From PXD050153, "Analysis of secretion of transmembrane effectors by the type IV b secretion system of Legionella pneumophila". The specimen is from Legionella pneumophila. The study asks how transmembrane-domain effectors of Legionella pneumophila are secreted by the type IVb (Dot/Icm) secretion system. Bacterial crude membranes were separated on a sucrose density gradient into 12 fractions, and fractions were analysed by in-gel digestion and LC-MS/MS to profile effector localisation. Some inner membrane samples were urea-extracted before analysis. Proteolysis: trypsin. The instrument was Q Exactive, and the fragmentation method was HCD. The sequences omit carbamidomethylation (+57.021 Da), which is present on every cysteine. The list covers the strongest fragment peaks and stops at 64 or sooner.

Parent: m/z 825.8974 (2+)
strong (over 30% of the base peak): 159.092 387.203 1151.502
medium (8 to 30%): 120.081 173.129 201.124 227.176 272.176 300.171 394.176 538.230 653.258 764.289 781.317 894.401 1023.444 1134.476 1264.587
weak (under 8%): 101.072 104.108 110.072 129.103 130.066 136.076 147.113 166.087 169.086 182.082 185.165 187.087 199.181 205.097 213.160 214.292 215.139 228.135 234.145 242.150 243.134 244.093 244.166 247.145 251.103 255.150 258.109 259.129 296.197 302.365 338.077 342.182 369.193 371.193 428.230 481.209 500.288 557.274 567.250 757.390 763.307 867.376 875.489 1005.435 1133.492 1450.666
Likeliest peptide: SLWIQELQDGSCSK
Match probability: 0.99
Mods: only the fixed ones
Molecular formula: C70H111N19O25S
Calculated mass: 1649.7719 Da
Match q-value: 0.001
Observed mass: 1649.780 Da
Peaks accounted for: y1+ (147.113); y2+ (234.145); y3+ (394.176); y4+ (481.209); y5+ (538.230); y6+ (653.258); y7+ (781.317); y8+ (894.401); y9+ (1023.444); y10+ (1151.502); y11+ (1264.587); y12+ (1450.666); b2+ (201.124); b3+ (387.203); b4+ (500.288); b6+ (757.390); y1-H2O+ (129.103); y7-H2O+ (763.307); y7-NH3+ (764.289); y9-H2O+ (1005.435); y10-H2O+ (1133.492); y10-NH3+ (1134.476); y10-H2O++ (567.250); b3-H2O+ (369.193); a2+ (173.129); int. EL-CO (215.139); int. IQ (242.150); int. EL (243.134); int. QD (244.093); int. QE (258.109); int. LW-CO (272.176); int. LW (300.171); int. IQE (371.193); int. WIQ (428.230); int. WIQE (557.274); imm(Q) (101.072); imm(W) (159.092)